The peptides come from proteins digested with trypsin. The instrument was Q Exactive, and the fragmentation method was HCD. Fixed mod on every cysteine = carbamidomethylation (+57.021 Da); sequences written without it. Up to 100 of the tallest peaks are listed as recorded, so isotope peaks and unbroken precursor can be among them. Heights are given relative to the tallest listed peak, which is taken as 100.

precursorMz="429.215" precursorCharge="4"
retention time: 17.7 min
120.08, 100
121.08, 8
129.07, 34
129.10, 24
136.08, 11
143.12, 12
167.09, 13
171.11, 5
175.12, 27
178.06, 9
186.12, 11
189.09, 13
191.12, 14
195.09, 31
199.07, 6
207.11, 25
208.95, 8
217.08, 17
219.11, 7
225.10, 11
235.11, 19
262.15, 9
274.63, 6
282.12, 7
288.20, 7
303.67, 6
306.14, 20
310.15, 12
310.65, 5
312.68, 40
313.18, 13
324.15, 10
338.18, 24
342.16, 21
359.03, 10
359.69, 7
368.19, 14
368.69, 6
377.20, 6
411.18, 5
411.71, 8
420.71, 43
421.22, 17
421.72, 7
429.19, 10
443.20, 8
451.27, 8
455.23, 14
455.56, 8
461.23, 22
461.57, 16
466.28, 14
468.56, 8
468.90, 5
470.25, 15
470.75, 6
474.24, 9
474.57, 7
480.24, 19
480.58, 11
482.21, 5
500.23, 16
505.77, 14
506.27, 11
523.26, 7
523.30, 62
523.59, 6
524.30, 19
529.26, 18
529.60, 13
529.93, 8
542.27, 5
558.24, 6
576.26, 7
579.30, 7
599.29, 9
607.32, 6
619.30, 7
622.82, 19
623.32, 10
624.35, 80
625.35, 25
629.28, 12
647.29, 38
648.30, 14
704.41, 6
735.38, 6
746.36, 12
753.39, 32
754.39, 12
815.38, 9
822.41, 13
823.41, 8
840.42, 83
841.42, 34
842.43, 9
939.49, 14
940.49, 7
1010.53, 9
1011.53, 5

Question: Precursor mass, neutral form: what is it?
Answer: 1712.831 Da; that is (m/z − 1.00728) times 4.

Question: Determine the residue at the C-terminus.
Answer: R, that is, arginine.

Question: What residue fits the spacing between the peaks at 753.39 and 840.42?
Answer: The residue matching the gap of 87.03 is serine (S), residue mass 87.03.

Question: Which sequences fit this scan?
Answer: {"GAFGHSFAVSETGKYR": "high"}

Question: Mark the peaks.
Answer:
  120.08 imm(F)
  121.08 imm(F) iso1
  129.07 b2
  136.08 imm(Y)
  143.12 internal AV-CO
  167.09 internal GH-CO
  171.11 internal AV
  175.12 y1
  186.12 internal GK
  189.09 internal SE-CO
  191.12 internal AF-CO
  195.09 internal GH
  199.07 internal SE-H2O
  207.11 internal SF-CO
  217.08 internal SE
  219.11 internal AF
  225.10 internal HS
  235.11 internal SF
  262.15 y4++
  282.12 internal GHS
  303.67 y5-H2O++
  306.14 internal SFA
  312.68 y5++
  313.18 y5++ iso1
  338.18 y2
  342.16 internal FGH
  368.19 y6-H2O++
  368.69 y6-H2O++ iso1
  377.20 y6++
  411.71 y7-H2O++
  420.71 y7++
  421.22 y7++ iso1
  421.72 y7++ iso2
  429.19 internal FGHS
  443.20 internal HSFA
  461.23 y12+++
  461.57 y12+++ iso1
  466.28 y3
  470.25 y8++
  470.75 y8++ iso1
  480.24 y13+++
  480.58 y13+++ iso1
  505.77 y9++
  506.27 y9++ iso1
  523.30 y4
  524.30 y4 iso1
  529.26 y14+++
  529.60 y14+++ iso1
  529.93 y14+++ iso2
  579.30 y10++
  607.32 y5-NH3
  622.82 y11++
  623.32 y11++ iso1
  624.35 y5
  625.35 y5 iso1
  735.38 y6-H2O
  753.39 y6
  754.39 y6 iso1
  822.41 y7-H2O
  823.41 y7-H2O iso1
  840.42 y7
  841.42 y7 iso1
  842.43 y7 iso2
  939.49 y8
  940.49 y8 iso1
  1010.53 y9
  1011.53 y9 iso1